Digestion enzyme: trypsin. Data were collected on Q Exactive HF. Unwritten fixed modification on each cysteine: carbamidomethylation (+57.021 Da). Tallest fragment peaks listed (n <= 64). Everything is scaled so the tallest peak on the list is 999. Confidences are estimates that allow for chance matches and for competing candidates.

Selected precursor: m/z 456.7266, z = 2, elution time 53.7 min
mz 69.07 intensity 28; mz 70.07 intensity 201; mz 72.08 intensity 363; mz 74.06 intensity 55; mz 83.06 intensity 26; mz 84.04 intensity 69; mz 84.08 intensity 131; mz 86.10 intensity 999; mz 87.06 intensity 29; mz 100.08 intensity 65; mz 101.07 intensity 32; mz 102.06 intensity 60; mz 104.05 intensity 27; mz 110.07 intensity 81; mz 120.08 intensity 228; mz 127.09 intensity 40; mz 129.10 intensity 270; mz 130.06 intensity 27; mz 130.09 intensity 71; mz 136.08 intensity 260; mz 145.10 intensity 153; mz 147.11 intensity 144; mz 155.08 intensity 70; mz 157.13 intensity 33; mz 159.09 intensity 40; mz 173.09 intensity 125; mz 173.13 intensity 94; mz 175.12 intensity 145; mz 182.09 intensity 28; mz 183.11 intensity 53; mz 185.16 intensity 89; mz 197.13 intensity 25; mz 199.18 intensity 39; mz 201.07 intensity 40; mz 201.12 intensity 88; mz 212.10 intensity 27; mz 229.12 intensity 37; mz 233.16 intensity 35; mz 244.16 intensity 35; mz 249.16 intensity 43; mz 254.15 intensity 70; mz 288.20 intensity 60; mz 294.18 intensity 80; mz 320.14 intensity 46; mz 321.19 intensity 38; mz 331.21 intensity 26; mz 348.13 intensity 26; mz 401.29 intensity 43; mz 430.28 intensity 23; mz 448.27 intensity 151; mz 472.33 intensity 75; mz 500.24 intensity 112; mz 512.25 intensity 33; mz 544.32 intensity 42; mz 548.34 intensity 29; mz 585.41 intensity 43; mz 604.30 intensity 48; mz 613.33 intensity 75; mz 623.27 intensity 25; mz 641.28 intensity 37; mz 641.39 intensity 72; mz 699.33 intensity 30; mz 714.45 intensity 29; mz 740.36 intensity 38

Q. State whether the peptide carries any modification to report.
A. Yes. On the peptide: dioxidation on W5.

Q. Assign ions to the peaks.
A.
y1 +K	147.11
y2 +F	294.18
y3 +W(+31.99)	512.25
y4 +E	641.28
y5 +V	740.36
b2 +AT	173.09
y1-H2O	129.10
y1-NH3	130.09
y4-H2O	623.27
b2-H2O	155.08
b3-H2O	254.15
a2	145.10
a3	244.16
imm V	72.08
imm T	74.06
imm E-H2O	84.04
imm K-NH3	84.08
imm E	102.06
imm F	120.08
imm W	159.09

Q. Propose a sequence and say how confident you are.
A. ATVEW(+31.99)FK - 0.90

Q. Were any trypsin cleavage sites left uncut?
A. It has none.

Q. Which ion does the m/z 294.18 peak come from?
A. m/z 294.18 corresponds to y2, i.e. the last 2 residues (FK), charge 1+.